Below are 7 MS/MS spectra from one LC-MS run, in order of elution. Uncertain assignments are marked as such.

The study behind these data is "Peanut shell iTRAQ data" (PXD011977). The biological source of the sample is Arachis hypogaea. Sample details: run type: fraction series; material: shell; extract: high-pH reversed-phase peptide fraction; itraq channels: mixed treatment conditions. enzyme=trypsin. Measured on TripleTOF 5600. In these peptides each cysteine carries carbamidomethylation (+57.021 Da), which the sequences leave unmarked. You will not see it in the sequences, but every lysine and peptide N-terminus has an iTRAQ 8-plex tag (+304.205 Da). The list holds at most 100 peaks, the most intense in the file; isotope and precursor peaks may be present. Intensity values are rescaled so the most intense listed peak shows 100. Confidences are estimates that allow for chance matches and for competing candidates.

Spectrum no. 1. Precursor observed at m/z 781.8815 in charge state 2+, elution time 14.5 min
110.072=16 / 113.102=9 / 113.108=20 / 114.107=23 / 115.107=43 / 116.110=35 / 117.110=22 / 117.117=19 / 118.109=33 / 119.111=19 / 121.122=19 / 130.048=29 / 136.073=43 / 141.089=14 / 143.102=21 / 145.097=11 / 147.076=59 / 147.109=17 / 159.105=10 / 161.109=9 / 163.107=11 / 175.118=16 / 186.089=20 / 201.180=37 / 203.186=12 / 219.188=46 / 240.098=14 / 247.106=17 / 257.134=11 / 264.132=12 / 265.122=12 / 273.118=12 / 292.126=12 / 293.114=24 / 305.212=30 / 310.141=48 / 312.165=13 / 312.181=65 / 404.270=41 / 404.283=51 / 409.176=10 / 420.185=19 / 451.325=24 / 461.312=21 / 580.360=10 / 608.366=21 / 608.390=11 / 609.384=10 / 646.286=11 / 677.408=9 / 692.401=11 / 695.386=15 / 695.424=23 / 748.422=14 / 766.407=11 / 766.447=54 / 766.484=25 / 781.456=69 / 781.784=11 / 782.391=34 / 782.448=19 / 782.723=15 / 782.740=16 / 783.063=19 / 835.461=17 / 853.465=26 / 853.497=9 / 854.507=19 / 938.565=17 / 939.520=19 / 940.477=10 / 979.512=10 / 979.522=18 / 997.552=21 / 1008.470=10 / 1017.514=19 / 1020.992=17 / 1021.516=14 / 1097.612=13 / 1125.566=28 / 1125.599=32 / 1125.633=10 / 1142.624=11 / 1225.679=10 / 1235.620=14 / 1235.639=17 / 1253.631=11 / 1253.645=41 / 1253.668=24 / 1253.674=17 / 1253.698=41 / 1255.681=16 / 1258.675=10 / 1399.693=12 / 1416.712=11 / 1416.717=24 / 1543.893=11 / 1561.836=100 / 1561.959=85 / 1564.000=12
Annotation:
147.076	y1+ +Q
310.141	y2+ +Y
404.283	b1+ +V
461.312	b2+ +G
608.366	b3+ +F
766.447	b5+ +SA
853.465	b6+ +S
1125.599	b9+ +SGQ
1253.645	b10+ +Q
1416.712	b11+ +Y
130.048	y1-NH3+
293.114	y2-NH3+
748.422	b5-H2O+
835.461	b6-H2O+
979.512	b8-H2O+
1235.639	b10-H2O+
1399.693	b11-NH3+
273.118	internal SGQ
136.073	imm Y
305.212	cleaved tag
113.102	reporter
113.108	reporter
114.107	reporter
115.107	reporter
116.110	reporter
117.110	reporter
117.117	reporter
118.109	reporter
119.111	reporter
121.122	reporter
Possible sequences:
* VGFSASSGQQYQ, probability 99%
Bond coverage: 8 of 11; Termini: one end was not made by the enzyme; Residues whose order the peaks leave open: S4-A5, S7-Q9

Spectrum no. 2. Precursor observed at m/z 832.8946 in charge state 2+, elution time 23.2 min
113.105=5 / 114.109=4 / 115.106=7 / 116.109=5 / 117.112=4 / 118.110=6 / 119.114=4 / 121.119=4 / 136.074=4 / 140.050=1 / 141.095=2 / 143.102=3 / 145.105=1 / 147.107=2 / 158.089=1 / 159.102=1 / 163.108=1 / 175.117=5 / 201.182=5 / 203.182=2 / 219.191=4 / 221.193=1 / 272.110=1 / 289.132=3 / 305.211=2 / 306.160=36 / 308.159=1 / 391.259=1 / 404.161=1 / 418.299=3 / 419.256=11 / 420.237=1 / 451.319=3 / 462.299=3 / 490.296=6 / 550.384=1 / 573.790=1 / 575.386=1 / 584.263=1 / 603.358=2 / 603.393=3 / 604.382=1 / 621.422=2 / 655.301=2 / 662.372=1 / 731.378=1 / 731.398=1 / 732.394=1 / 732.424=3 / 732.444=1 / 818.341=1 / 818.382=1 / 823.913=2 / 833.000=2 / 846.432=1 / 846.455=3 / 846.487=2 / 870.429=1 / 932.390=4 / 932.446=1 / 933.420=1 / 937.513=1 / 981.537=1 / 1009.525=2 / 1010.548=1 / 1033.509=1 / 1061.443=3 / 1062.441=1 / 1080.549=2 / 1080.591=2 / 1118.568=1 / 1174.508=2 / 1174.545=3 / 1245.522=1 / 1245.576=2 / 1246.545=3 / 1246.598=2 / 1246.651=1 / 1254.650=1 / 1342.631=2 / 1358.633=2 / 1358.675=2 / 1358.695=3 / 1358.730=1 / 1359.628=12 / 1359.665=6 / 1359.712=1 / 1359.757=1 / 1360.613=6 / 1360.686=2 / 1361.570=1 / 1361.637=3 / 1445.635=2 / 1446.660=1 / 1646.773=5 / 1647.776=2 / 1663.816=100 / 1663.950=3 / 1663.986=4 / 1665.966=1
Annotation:
175.117	y1+ +R
306.160	y2+ +M
818.341	y6+
932.390	y7+ +N
1061.443	y8+ +E
1174.508	y9+ +L
1245.576	y10+ +A
419.256	b1+ +N
490.296	b2+ +A
732.424	b4+ +LE
846.455	b5+ +N
1009.525	b6+ +Y
1080.549	b7+ +A
1358.633	b9+ +YN(+0.98)
289.132	y2-NH3+
404.161	y3-NH3+
391.259	a1+
462.299	a2+
575.386	a3+
136.074	imm Y
305.211	cleaved tag
113.105	reporter
114.109	reporter
115.106	reporter
116.109	reporter
117.112	reporter
118.110	reporter
119.114	reporter
121.119	reporter
1062.441	y8+ isotope
Possible sequences:
* NALENYAYN(+0.98)MR selected as M+1, probability 90%
Bond coverage: 9 of 10; Residues whose order the peaks leave open: Y8-N9

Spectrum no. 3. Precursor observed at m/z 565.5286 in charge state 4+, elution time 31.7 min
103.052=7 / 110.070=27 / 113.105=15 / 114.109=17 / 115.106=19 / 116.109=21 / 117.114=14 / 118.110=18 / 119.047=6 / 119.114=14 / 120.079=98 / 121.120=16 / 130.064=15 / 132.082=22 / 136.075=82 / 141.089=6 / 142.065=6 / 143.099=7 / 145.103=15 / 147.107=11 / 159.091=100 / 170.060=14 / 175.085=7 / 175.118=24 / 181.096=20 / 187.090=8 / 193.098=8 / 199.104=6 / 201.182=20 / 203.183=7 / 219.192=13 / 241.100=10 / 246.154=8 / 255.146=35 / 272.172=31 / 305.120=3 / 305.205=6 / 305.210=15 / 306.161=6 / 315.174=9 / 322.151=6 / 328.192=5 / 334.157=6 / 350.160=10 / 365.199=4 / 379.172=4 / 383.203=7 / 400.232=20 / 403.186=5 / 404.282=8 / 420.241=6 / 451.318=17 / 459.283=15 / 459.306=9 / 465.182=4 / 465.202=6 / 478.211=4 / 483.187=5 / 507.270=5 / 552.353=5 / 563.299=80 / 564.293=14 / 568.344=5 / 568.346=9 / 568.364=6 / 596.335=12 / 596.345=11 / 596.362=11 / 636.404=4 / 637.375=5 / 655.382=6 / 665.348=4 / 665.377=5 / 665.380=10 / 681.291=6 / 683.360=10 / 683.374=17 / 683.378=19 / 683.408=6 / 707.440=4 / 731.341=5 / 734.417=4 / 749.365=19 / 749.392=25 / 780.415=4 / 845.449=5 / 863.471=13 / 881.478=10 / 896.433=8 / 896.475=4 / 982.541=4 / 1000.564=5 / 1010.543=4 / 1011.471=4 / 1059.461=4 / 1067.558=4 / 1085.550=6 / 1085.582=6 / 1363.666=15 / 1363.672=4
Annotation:
175.118	y1+ +R
272.172	y2+ +P
400.232	y3+ +Q
563.299	y4+ +Y
749.365	y5+ +W
896.433	y6+ +F
1011.471	y7+ +D
459.283	b2+ +PG
596.345	b3+ +H
683.378	b4+ +S
780.415	b5+ +P
881.478	b6+ +T
1085.582	b8+ +FG
1363.666	b10+ +YD
255.146	y2-NH3+
383.203	y3-NH3+
681.291	y10-NH3++
731.341	y11-H2O++
665.377	b4-H2O+
863.471	b6-H2O+
1010.543	b7-H2O+
1067.558	b8-H2O+
568.346	a3+
655.382	a4+
306.161	internal FW-CO
322.151	internal HSP
334.157	internal FW
379.172	internal GHSP
478.211	internal WYQ
483.187	internal FGYD
110.070	imm H
136.075	imm Y
159.091	imm W
305.210	cleaved tag
113.105	reporter
114.109	reporter
115.106	reporter
116.109	reporter
117.114	reporter
118.110	reporter
119.114	reporter
121.120	reporter
Possible sequences:
* PGHSPTFGYDFWYQPR, probability 99%
Bond coverage: 13 of 15; Residues whose order the peaks leave open: P1-G2, F7-G8

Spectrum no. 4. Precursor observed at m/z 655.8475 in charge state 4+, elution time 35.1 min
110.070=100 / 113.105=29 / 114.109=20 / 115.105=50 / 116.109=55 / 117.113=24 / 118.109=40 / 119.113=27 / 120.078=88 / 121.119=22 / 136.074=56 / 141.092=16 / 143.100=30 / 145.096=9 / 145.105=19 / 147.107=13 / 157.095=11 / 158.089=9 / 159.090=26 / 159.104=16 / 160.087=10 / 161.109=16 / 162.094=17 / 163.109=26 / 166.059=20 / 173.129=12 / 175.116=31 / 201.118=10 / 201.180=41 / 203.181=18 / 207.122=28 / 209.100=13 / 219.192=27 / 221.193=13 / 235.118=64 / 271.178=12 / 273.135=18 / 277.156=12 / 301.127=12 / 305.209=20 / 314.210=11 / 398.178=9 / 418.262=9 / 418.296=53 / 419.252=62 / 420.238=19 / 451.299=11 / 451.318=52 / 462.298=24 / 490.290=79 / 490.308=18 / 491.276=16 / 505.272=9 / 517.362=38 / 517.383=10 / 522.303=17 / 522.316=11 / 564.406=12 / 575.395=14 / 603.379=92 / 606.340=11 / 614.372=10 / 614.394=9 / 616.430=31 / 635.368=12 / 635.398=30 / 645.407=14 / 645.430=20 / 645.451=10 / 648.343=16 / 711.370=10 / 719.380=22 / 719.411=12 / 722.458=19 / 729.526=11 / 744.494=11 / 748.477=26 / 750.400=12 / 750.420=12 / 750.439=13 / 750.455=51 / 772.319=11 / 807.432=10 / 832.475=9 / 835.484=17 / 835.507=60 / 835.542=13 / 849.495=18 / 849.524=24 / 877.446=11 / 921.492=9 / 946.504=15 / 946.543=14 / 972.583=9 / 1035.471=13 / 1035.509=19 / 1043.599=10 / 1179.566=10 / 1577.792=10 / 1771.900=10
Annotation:
175.116	y1+ +R
522.303	y4+ +YAL
635.398	y5+ +I
748.477	y6+ +I
835.507	y7+ +S
418.262	y7++
972.583	y8+ +H
1043.599	y9+ +A
1771.900	y15+
419.252	b1+ +N
490.290	b2+ +A
603.379	b3+ +L
750.439	b4+ +F
849.524	b5+ +V
1577.792	b11+
271.178	y2-NH3+
505.272	y4-NH3+
877.446	y15-H2O++
832.475	b5-NH3+
462.298	a2+
575.395	a3+
722.458	a4+
314.210	internal SII
110.070	imm H
136.074	imm Y
113.105	reporter
114.109	reporter
115.105	reporter
116.109	reporter
117.113	reporter
118.109	reporter
119.113	reporter
121.119	reporter
Possible sequences:
* NALFVPHYN(+0.98)TN(+0.98)AHSIIYALR, probability 80%
* NALFVPHYNTN(+0.98)AHSIIYALR selected as M+1, probability 10%
* NALFVPHYN(+0.98)TNAHSIIYALR selected as M+1, probability 5%

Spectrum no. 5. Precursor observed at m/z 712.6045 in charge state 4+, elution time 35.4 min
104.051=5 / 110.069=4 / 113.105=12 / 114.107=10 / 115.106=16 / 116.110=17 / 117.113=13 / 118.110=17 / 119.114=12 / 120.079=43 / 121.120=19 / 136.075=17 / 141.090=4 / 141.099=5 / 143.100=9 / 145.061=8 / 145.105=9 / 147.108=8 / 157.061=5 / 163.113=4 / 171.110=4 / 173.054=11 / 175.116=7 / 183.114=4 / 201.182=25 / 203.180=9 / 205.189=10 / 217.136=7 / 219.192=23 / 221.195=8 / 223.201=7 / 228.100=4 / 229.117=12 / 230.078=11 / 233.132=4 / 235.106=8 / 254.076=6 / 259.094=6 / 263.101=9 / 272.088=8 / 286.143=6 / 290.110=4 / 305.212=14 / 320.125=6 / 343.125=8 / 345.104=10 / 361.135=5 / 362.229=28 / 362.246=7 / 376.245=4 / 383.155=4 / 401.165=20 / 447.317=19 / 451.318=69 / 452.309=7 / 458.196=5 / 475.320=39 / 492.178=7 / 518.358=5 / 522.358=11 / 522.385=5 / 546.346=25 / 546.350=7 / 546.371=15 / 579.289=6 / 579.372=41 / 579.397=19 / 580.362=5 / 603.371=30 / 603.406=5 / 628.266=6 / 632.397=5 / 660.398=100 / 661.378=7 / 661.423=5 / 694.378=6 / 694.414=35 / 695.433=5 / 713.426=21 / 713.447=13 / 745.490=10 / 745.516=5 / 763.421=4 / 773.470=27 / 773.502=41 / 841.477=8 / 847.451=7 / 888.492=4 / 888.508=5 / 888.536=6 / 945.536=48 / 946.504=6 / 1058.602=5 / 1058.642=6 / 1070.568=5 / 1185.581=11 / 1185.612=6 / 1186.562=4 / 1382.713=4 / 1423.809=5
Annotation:
451.318	y1+ +K
522.358	y2+ +A
579.372	y3+ +G
694.414	y4+ +D
841.477	y5+ +F
1185.581	y9+
1186.562	y22++
362.229	b1+ +G
475.320	b2+ +L
546.350	b3+ +A
603.371	b4+ +G
660.398	b5+ +G
773.470	b6+ +L
888.508	b7+ +N(+0.98)
945.536	b8+ +G
1058.602	b9+ +L
447.317	a2+
518.358	a3+
745.490	a6+
145.061	internal N(+0.98)G-CO
173.054	internal N(+0.98)G
229.117	internal LN(+0.98)
230.078	internal DGG
235.106	internal DF-CO
263.101	internal DF
320.125	internal GDF
345.104	internal DGGD
104.051	imm M
305.212	cleaved tag
113.105	reporter
114.107	reporter
115.106	reporter
116.110	reporter
117.113	reporter
118.110	reporter
119.114	reporter
121.120	reporter
Possible sequences:
* GLAGGLN(+0.98)GLNSSAMIDGGDFDGAK selected as M+1, probability 45%
* GLAGGLN(+0.98)GLN(+0.98)SSAMIDGGDFDGAK, probability 45%

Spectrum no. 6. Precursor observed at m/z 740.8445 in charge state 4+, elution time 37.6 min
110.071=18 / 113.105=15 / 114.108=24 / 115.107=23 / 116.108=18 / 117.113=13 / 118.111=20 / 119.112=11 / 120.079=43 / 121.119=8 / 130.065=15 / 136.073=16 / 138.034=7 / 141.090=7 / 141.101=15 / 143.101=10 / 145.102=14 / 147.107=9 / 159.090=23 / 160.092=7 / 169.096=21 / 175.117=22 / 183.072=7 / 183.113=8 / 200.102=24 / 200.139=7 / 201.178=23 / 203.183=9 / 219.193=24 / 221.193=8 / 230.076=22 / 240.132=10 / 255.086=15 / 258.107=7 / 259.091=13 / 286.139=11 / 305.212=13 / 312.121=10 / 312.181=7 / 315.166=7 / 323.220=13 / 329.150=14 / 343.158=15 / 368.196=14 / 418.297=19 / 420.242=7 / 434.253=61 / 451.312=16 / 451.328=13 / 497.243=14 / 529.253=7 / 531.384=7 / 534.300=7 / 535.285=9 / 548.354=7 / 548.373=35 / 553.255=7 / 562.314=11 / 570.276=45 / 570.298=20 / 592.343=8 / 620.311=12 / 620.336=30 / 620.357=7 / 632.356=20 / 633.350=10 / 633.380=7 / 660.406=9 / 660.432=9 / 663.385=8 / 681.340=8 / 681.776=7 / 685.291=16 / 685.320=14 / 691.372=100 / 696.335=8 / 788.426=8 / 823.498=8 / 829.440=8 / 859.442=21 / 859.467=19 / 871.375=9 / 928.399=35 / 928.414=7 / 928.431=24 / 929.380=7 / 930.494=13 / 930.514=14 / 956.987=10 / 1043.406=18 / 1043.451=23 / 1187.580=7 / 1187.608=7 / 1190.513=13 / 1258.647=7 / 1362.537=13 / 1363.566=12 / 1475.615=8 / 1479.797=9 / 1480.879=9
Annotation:
175.117	y1+ +R
312.181	y2+ +H
570.276	y5+ +GSN
685.291	y6+ +D
343.158	y6++
871.375	y7+ +W
928.399	y8+ +G
1190.513	y10+ +FN(+0.98)
1362.537	y12+ +GD
681.776	y12++
1475.615	y13+ +I
434.253	b1+ +E
620.336	b2+ +W
691.372	b3+ +A
788.426	b4+ +P
859.467	b5+ +A
930.494	b6+ +A
1187.608	b8+ +QE
1258.647	b9+ +A
553.255	y5-NH3+
592.343	a2+
663.385	a3+
286.139	internal IGD
110.071	imm H
159.090	imm W
305.212	cleaved tag
113.105	reporter
114.108	reporter
115.107	reporter
116.108	reporter
117.113	reporter
118.111	reporter
119.112	reporter
121.119	reporter
160.092	imm W isotope
Possible sequences:
* EWAPAAQEAQVIGDFN(+0.98)GWDGSNHR, probability 98%
Bond coverage: 17 of 23; Residues whose order the peaks leave open: Q7-E8, Q10-V11, G13-D14, F15-N16, G20-N22

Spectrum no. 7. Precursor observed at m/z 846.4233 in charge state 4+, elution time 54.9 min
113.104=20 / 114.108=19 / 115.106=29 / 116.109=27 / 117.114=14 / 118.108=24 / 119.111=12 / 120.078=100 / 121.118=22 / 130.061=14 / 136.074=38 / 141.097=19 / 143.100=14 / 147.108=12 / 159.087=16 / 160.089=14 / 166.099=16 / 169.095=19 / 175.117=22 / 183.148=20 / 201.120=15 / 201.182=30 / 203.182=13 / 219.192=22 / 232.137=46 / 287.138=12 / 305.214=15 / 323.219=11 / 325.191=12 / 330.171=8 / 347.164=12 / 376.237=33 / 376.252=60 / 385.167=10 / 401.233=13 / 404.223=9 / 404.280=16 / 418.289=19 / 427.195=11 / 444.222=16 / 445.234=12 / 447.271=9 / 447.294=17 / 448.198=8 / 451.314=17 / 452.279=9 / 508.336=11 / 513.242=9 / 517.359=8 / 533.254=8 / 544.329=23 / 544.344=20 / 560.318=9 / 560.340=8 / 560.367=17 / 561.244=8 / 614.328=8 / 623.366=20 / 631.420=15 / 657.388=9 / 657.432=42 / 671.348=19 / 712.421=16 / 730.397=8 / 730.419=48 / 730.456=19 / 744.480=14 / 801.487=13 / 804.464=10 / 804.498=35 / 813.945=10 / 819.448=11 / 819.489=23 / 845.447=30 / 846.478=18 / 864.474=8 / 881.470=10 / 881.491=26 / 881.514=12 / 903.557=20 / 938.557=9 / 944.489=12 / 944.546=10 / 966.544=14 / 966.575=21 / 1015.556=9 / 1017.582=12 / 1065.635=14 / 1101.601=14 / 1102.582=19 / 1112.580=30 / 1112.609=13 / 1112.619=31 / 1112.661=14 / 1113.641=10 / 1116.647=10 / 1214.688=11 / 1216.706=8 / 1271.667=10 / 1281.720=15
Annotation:
175.117	y1+ +R
232.137	y2+ +G
347.164	y3+ +N(+0.98)
444.222	y4+ +P
671.348	y6+ +NL
881.491	y8+ +PI
1271.667	y12+
376.252	b1+ +A
544.344	b3+ +PA
657.432	b4+ +I
804.498	b5+ +F
903.557	b6+ +V
427.195	y4-NH3+
864.474	y8-NH3+
136.074	imm Y
305.214	cleaved tag
113.104	reporter
114.108	reporter
115.106	reporter
116.109	reporter
117.114	reporter
118.108	reporter
119.111	reporter
121.118	reporter
Possible sequences:
* APAIFVFGDSNSDTGGLASGLGYPINLPN(+0.98)GR, probability 90%
Bond coverage: 12 of 30; Residues whose order the peaks leave open: P2-A3, F7-S19, G20-Y23, P24-I25, N26-L27